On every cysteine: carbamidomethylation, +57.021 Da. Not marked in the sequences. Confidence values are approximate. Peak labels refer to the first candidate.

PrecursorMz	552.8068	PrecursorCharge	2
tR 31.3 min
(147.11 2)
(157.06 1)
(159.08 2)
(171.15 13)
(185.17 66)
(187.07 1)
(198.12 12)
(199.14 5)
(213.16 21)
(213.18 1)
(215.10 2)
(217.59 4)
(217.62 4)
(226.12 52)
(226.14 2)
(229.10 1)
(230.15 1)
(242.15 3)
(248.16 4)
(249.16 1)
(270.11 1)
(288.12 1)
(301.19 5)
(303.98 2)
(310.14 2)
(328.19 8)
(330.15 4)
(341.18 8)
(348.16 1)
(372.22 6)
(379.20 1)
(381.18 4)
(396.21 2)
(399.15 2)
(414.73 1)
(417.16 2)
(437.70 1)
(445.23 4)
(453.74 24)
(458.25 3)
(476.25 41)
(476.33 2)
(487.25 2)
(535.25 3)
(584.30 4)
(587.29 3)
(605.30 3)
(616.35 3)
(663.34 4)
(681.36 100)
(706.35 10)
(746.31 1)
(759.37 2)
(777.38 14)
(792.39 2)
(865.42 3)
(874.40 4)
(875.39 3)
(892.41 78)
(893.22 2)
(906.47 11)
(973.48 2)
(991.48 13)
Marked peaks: y1 +K = 147.11, y3 +PG = 301.19, y4 +A = 372.22, y6 +PD = 584.30, y7 +P = 681.36, y7 2+ = 341.18, y9 +PQ = 906.47, y9 2+ = 453.74, b2 +VV = 199.14, y7-H2O = 663.34, y8-NH3 = 792.39, y8-H2O 2+ = 396.21, y9-NH3 2+ = 445.23, a2 = 171.15, internal APG = 226.12, internal PPD = 310.14, internal PPDA = 381.18, internal PQPPD = 535.25
What it could be:
  VVPQPPDAPGK	0.99
PTMs: none; Molecular formula: C50H81N13O15; Calculated mass: 1103.5975 Da; Mass error: +1.4 ppm; Matched intensity: 43%; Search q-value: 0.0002; Source protein: Uncharacterized protein cngb1a isoform X1 (cngb1a, A0A8M3AS70); Organism: Danio rerio; Neutral mass: 1103.599 Da; Stretches of unproven order: P3-Q4, P6-D7, P9-G10

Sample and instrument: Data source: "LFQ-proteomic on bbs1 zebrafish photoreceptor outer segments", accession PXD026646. The sample comes from Danio rerio. Protein digestion was performed with trypsin. For these measurements the instrument was Q Exactive HF and fragmentation was done by HCD.